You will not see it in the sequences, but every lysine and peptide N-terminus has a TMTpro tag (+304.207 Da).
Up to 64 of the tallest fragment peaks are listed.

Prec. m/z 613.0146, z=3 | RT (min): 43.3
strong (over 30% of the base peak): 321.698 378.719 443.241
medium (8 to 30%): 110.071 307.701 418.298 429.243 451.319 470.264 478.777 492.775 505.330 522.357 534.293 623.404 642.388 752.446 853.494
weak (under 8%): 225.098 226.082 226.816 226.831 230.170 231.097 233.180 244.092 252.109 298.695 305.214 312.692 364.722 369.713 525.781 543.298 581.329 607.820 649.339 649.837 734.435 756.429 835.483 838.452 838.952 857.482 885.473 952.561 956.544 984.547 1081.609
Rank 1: LSHNEVTETAK (prob. 0.99)
Modified residues: only the fixed ones
Monoisotopic mass: 1836.0238 Da
Bond coverage: 10 of 10
Organism: Bdellovibrio bacteriovorus
Measured neutral mass: 1836.022 Da
Assignments: 451.32 -> y1, 522.36 -> y2, 623.40 -> y3, 752.45 -> y4, 853.49 -> y5, 952.56 -> y6, 1081.61 -> y7, 418.30 -> b1, 505.33 -> b2, 642.39 -> b3, 321.70 -> b3 2+, 756.43 -> b4, 378.72 -> b4 2+, 885.47 -> b5, 443.24 -> b5 2+, 984.55 -> b6, 492.78 -> b6 2+, 543.30 -> b7 2+, 607.82 -> b8 2+, 734.44 -> y4-H2O, 835.48 -> y5-H2O, 312.69 -> b3-H2O 2+, 369.71 -> b4-H2O 2+, 534.29 -> b7-H2O 2+, 649.34 -> b9-H2O 2+, 857.48 -> a5, 956.54 -> a6, 225.10 -> internal SH, 226.08 -> internal NE-H2O, 231.10 -> internal TE, 244.09 -> internal NE, 252.11 -> internal HN, 110.07 -> immonium H, 305.21 -> cleaved tag, 649.84 -> b9-H2O 2+ 13C

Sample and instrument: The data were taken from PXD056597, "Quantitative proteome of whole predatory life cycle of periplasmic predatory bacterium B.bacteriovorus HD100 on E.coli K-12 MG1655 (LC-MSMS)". The sample originates from Bdellovibrio bacteriovorus HD100. enzyme=trypsin. Measured on Orbitrap Fusion Lumos.